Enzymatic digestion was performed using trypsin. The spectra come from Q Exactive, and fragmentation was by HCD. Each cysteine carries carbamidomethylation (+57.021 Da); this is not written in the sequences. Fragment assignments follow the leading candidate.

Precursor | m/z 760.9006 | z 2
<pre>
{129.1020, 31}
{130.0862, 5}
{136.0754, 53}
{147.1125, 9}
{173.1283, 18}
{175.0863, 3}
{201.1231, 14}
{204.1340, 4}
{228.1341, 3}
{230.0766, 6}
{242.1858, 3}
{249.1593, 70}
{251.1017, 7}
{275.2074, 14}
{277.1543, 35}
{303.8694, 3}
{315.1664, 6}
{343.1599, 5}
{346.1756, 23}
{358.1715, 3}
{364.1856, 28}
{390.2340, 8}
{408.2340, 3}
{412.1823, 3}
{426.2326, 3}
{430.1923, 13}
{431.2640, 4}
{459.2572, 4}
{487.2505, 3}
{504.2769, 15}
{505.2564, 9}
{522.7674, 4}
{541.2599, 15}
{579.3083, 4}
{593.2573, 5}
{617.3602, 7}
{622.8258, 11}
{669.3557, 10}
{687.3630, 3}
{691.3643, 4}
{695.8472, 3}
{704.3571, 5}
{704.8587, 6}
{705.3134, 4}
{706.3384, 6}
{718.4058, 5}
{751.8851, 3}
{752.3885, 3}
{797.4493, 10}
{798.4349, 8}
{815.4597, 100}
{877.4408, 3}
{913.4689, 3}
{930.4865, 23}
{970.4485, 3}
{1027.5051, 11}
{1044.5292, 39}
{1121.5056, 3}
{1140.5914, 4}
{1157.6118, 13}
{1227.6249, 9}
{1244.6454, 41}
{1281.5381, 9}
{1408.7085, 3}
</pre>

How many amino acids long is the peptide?
Number of residues: 13.

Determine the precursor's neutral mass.
1519.787 Da, obtained as 2 × (m/z − 1.00728).

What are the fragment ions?
129.10 -> y1-H2O+; 130.09 -> y1-NH3+; 136.08 -> Y immonium; 147.11 -> y1+; 173.13 -> int. SL-CO; 201.12 -> int. SL; 228.13 -> int. LN; 230.08 -> int. ND; 249.16 -> a2+; 251.10 -> int. YS; 275.21 -> y2+; 277.15 -> b2+; 315.17 -> int. SLN; 343.16 -> int. LND; 346.18 -> b3-H2O+; 358.17 -> int. NDK; 364.19 -> b3+; 390.23 -> y3+; 408.23 -> y7++; 426.23 -> int. PTLN; 430.19 -> int. SLND; 459.26 -> b4-H2O+; 487.25 -> y4-NH3+; 504.28 -> y4+; 522.77 -> y9++; 541.26 -> int. PTLND; 579.31 -> y10++; 617.36 -> y5+; 622.83 -> y11++; 669.36 -> int. PTLNDK; 695.85 -> y12-NH3++; 704.36 -> y12++; 704.86 -> y12++ iso1; 706.34 -> b6+; 718.41 -> y6+; 752.39 -> precursor-NH3++; 797.45 -> y7-H2O+; 798.43 -> y7-NH3+; 815.46 -> y7+; 930.49 -> y8+; 1027.51 -> y9-NH3+; 1044.53 -> y9+; 1140.59 -> y10-NH3+; 1157.61 -> y10+; 1227.62 -> y11-NH3+; 1244.65 -> y11+

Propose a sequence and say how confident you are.
LYSLNDPTLNDKK
Posterior probability: 99%

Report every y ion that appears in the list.
y1, y2, y3, y4, y5, y6, y7, y8, y9, y10, y11 and y12.